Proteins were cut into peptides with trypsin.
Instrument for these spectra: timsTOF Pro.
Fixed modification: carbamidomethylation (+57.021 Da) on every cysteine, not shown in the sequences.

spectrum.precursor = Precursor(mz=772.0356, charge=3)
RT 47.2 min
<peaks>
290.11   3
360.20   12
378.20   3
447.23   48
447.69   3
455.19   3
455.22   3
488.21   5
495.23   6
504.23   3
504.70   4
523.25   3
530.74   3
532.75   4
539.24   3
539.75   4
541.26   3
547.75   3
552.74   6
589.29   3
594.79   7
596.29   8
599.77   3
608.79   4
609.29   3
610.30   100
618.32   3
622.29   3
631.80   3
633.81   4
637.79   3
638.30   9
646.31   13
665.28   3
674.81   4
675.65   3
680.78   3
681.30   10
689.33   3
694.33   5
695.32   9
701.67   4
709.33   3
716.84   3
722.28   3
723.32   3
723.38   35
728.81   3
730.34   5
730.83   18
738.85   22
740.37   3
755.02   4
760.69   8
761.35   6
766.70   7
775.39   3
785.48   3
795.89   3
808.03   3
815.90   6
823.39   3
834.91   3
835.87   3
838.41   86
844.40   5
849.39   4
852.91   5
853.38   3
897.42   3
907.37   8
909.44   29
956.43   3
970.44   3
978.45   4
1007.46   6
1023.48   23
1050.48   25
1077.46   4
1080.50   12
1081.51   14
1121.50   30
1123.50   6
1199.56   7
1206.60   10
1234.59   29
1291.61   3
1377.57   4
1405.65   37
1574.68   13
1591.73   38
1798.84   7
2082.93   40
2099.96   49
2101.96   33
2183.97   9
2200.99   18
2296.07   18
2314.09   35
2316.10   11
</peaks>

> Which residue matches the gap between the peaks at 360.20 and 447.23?
It works out to 87.03, which fits serine (S) (residue mass 87.03).

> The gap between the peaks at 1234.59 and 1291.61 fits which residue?
The observed gap, 57.02, agrees with the residue mass of glycine (G), 57.02.

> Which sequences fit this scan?
LTGSYYHNANLGNAN(deam)IYSANR [99%]

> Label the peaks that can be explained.
360.20 → y3
447.23 → y4
610.30 → y5
723.38 → y6
838.41 → y7
909.44 → y8
455.22 → y8^2+
1023.48 → y9
1080.50 → y10
978.45 → y17^2+
2099.96 → y19
1050.48 → y19^2+
2200.99 → y20
1007.46 → b9
504.23 → b9^2+
1121.50 → b10
1234.59 → b11
1291.61 → b12
646.31 → b12^2+
1405.65 → b13
738.85 → b14^2+
1591.73 → b15
852.91 → b16^2+
2082.93 → y19-17
2183.97 → y20-17
495.23 → b9-18^2+
552.74 → b10-17^2+
608.79 → b11-18^2+
609.29 → b11-17^2+
637.79 → b12-17^2+
694.33 → b13-18^2+
730.34 → b14-17^2+
1574.68 → b15-17
844.40 → b16-17^2+
2314.09 → p
1081.51 → y10 isotope

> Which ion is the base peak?
Ion y5 is the peak at m/z 610.30: the last 5 residues (YSANR), charge 1+.

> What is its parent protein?
Porin (SAMN05444388_101124, A0A1M5FVJ1), residues 269 to 289.

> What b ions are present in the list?
b9, b10, b11, b12, b13, b14, b15 and b16.